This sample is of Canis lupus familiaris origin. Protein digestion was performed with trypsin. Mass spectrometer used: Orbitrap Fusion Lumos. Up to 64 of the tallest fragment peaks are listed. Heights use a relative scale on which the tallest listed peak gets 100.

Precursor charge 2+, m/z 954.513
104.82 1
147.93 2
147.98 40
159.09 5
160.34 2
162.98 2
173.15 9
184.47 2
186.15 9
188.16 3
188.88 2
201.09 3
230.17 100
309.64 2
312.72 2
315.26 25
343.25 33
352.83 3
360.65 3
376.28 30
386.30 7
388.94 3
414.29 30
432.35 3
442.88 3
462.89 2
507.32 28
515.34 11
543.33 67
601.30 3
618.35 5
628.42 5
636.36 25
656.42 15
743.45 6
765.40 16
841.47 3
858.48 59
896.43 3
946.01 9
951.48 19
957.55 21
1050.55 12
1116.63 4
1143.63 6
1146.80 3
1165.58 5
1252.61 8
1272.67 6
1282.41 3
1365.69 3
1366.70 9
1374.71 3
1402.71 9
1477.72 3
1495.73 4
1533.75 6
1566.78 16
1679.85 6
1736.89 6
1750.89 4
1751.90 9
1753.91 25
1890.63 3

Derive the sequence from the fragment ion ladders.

The precursor, m/z 954.513 with charge state 2+, has neutral mass 1907.011 Da.

y ladder, starting at 19.018 for water plus a proton, read from the C-terminus:
y1 376.28: +357.26 = K(+229.16)
y2 507.32: +131.04 = M
y3 636.36: +129.04 = E
y4 765.40: +129.04 = E
y5 951.48: +186.08 = W
y6 1050.55: +99.07 = V
y7 1165.58: +115.03 = D
y8 1252.61: +87.03 = S
y9 1365.69: +113.08 = L/I
Gap from the last y ion to MH+: 542.33 = an unread stretch

b ladder, starting at 1.007 for a proton, read from the N-terminus:
b1 343.25: +342.24 = L/I with the terminal +229.16
b2 414.29: +71.04 = A
b3 543.33: +129.04 = E
b4 656.42: +113.09 = L/I
b5 743.45: +87.03 = S
b6 858.48: +115.03 = D
b7 957.55: +99.07 = V
b8 1143.63: +186.08 = W
b9 1272.67: +129.04 = E
Subtract the last b ion from the whole peptide (MH+, less water): 617.34 = an unread stretch

[+229.1629]-LAEISDVWEEMK[+229.1629] is the matched peptide, and its calculated mass is 1907.012 Da. Telling L from I takes more than these masses.

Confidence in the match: 99%
Ions assigned: 376.28 y1, 507.32 y2, 636.36 y3, 765.40 y4, 951.48 y5, 1050.55 y6, 1165.58 y7, 1252.61 y8, 1365.69 y9, 343.25 b1, 414.29 b2, 543.33 b3, 656.42 b4, 743.45 b5, 858.48 b6, 957.55 b7, 1143.63 b8, 1272.67 b9, 618.35 y3-H2O, 1477.72 y10-NH3, 315.26 a1, 386.30 a2, 515.34 a3, 628.42 a4, 201.09 int. AE, 159.09 W immonium, 230.17 whole tag